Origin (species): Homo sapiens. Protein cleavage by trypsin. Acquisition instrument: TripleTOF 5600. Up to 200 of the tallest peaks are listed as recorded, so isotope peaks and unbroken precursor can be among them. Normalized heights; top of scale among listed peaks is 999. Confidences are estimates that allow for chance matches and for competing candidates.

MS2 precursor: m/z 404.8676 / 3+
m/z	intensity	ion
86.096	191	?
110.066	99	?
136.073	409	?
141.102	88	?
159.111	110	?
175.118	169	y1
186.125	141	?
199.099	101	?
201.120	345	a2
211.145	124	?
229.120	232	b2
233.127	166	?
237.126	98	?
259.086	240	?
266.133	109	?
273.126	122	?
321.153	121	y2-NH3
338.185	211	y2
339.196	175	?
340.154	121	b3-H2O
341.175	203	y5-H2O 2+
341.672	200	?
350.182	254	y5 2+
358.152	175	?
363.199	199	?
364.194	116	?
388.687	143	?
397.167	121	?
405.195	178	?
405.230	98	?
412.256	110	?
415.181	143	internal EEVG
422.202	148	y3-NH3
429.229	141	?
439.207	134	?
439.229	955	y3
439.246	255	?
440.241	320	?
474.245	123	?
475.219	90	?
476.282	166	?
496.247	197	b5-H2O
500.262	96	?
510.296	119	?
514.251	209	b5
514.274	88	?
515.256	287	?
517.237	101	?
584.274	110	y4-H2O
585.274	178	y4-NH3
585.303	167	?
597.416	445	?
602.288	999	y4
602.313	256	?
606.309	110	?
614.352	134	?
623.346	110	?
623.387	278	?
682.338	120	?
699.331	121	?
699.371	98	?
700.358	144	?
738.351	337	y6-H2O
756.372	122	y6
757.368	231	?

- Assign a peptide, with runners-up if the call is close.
  VEEVGPYTYR
Confidence in the match: very strong
Next best: none

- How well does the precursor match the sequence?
  By calculation the m/z is 404.8680, which means an error of -1.1 ppm.

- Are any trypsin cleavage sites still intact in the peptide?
  No missed cleavages.